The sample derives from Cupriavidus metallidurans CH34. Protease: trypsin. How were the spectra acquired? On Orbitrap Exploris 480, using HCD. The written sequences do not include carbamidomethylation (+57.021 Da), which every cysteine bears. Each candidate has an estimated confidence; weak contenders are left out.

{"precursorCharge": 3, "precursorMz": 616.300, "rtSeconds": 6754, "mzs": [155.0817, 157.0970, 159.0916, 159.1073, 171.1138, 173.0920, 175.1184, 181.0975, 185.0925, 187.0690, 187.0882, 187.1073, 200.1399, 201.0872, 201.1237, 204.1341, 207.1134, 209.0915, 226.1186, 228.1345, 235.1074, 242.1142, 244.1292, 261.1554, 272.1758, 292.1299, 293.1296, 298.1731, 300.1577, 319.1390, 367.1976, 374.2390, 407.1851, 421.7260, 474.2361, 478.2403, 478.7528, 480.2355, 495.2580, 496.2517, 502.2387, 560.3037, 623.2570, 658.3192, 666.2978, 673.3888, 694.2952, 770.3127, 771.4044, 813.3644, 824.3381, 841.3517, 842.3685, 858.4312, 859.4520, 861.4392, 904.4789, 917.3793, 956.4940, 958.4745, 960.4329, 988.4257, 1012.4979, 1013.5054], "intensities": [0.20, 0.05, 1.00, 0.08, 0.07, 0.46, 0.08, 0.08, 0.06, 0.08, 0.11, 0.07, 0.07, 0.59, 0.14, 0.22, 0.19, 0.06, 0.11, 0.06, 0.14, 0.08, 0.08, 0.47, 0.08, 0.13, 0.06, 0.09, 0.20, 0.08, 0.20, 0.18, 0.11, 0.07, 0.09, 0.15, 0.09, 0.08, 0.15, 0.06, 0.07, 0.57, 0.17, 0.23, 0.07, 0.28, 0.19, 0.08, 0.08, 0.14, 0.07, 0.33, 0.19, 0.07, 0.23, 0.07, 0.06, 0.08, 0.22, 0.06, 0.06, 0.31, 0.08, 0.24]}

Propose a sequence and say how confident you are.
AGGANHDAFFWLGEINK
Chance of being right: 0.99

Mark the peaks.
261.16 is y2, 374.24 is y3, 560.30 is y5, 673.39 is y6, 859.45 is y7, 623.26 is b7, 694.30 is b8, 841.35 is b9, 988.43 is b10, 244.13 is y2-NH3, 421.73 is y7-NH3++, 495.26 is y8-NH3++, 824.34 is b9-NH3, 842.37 is b16-NH3++, 666.30 is a8, 813.36 is a9, 960.43 is a10, 171.11 is internal LG, 187.07 is internal DA, 200.14 is internal IN-CO, 228.13 is internal IN, 300.16 is internal LGE, 159.09 is imm W

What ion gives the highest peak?
That peak, m/z 159.0916, is imm W: the immonium ion of tryptophan.